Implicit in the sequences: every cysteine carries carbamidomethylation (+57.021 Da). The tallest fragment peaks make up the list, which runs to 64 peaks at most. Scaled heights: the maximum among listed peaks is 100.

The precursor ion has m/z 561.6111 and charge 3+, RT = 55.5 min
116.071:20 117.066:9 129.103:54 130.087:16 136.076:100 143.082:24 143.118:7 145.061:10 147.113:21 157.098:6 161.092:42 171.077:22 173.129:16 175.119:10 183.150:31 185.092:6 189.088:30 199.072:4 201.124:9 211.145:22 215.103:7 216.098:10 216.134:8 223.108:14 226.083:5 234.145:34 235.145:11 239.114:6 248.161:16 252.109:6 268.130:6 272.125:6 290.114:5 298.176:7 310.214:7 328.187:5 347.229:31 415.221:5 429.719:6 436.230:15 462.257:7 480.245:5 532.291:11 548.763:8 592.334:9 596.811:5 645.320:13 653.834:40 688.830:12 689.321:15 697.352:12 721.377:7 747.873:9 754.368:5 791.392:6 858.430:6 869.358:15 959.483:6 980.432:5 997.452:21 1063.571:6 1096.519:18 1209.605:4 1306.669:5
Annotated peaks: a2 at 161.092, y11++ at 653.834, b2 at 189.088, b2-H2O at 171.077, y8 at 997.452, y9 at 1096.519, y7 at 869.358, y11-NH3++ at 645.320, y12-NH3++ at 688.830, y12++ at 697.352, y13++ at 747.873, y9++ at 548.763, internal SPI at 298.176, internal PIV at 310.214, y14++ at 791.392, b3-H2O at 272.125, y4-H2O++ at 252.109, y11 at 1306.669, y8-NH3 at 980.432, y10 at 1209.605
First choice: TSTSPIVKSFNRGEC
Probability correct: 99%
Modified residues: only the fixed ones | Elemental formula: C70H115N21O25S | Precursor error: +1.2 ppm | Intensity explained: 32% | Bond coverage: 8 of 14 | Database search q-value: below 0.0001 | Measured neutral mass: 1681.811 Da

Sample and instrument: The proteins underwent trypsin digestion. Fragment spectra were generated by HCD and measured on Q Exactive HF.